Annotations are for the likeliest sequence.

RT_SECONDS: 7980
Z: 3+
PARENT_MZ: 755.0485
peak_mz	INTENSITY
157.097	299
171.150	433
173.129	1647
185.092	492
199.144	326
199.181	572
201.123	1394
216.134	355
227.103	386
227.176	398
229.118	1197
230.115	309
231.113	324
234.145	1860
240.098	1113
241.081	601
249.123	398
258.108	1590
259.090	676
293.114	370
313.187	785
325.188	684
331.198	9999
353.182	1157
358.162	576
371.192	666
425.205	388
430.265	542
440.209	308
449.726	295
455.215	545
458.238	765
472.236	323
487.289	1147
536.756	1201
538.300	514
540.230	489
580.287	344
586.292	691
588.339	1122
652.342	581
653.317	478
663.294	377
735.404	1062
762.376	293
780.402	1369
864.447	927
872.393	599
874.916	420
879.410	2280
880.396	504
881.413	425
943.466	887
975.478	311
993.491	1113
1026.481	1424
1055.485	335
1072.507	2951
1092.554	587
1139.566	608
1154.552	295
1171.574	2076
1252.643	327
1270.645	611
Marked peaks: 234.145 [y2 +SK], 331.198 [y3 +P], 430.265 [y4 +V], 487.289 [y5 +G], 588.339 [y6 +T], 735.404 [y7 +F], 864.447 [y8 +E], 993.491 [y9 +E], 1092.554 [y10 +V], 201.123 [b2 +SL], 538.300 [b5 +SLH], 652.342 [b6 +N], 780.402 [b7 +Q], 943.466 [b8 +Y], 472.236 [b8^2+], 1072.507 [b9 +E], 536.756 [b9^2+], 1171.574 [b10 +V], 586.292 [b10^2+], 1270.645 [b11 +V], 216.134 [y2-H2O], 313.187 [y3-H2O], 157.097 [y3-H2O^2+], 975.478 [y9-H2O], 1055.485 [b9-NH3], 1154.552 [b10-NH3], 1252.643 [b11-H2O], 173.129 [a2], 171.150 [VV-CO internal], 185.092 [PS internal], 199.144 [VV internal], 229.118 [EV internal], 231.113 [FT-H2O internal], 241.081 [EE-H2O internal], 249.123 [FT internal], 259.090 [EE internal], 293.114 [YE internal], 358.162 [VEE internal]
ID: SLSLHNQYEVVEEFTGVPSK
Confidence: 0.99
Modifications: none | Molecular formula: C101H155N25O34 | Precursor mass error: +3.0 ppm | Intensity explained: 70% | Bond coverage: 15 of 19 | Source protein: Nematode cuticle collagen N-terminal domain-containing protein (col-81, Q20135) | Precursor neutral mass: 2262.124 Da

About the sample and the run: Species listed for the study: Caenorhabditis elegans and Homo sapiens. For digestion, trypsin was used. For these measurements the instrument was Q Exactive HF and fragmentation was done by HCD.